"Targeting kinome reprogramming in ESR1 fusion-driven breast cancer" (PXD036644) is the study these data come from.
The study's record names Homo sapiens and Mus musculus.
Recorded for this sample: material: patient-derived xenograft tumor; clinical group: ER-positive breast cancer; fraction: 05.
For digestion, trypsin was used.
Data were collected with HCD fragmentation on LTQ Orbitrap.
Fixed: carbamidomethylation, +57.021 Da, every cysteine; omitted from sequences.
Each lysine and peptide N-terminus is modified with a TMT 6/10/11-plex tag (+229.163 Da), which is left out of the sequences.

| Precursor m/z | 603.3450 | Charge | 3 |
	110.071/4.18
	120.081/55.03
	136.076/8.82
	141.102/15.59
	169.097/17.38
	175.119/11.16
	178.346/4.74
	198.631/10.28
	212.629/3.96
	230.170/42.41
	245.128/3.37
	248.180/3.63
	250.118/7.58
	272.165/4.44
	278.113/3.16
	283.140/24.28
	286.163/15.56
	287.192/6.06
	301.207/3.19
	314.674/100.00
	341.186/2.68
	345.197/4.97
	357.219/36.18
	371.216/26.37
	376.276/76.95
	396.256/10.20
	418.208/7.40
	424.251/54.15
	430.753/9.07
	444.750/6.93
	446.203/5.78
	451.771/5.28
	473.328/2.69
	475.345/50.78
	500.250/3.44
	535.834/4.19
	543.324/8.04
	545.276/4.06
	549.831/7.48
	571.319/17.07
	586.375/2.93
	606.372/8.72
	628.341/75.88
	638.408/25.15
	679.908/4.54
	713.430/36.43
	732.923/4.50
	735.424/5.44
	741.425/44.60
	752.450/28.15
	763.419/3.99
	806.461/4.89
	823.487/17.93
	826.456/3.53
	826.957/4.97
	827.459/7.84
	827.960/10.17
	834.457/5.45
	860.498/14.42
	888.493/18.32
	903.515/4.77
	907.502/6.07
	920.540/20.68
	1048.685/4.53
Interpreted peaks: 376.276 y1, 475.345 y2, 638.408 y3, 752.450 y4, 823.487 y5, 920.540 y6, 287.192 b1, 424.251 b2, 212.629 b2²⁺, 571.319 b3, 286.163 b3²⁺, 628.341 b4, 314.674 b4²⁺, 741.425 b5, 371.216 b5²⁺, 888.493 b6, 444.750 b6²⁺, 735.424 y4-NH3, 806.461 y5-NH3, 903.515 y6-NH3, 396.256 a2, 543.324 a3, 713.430 a5, 860.498 a6, 141.102 internal PA-CO, 169.097 internal PA, 245.128 internal FP, 250.118 internal NY-CO, 278.113 internal NY, 283.140 internal PAN, 446.203 internal PANY, 545.276 internal PANYV, 110.071 immonium H, 120.081 immonium F, 136.076 immonium Y, 230.170 cleaved tag
Candidate: GHFGLFPANYVK
Reliability: 99%
Alternatives: -
Mods: only the fixed ones | Formula: C82[13C]8H132N18[15N]2O19 | Precursor mass error: -3.0 ppm | Bond coverage: 11 of 11 | Precursor neutral mass: 1807.013 Da | Residues the ladder does not order: none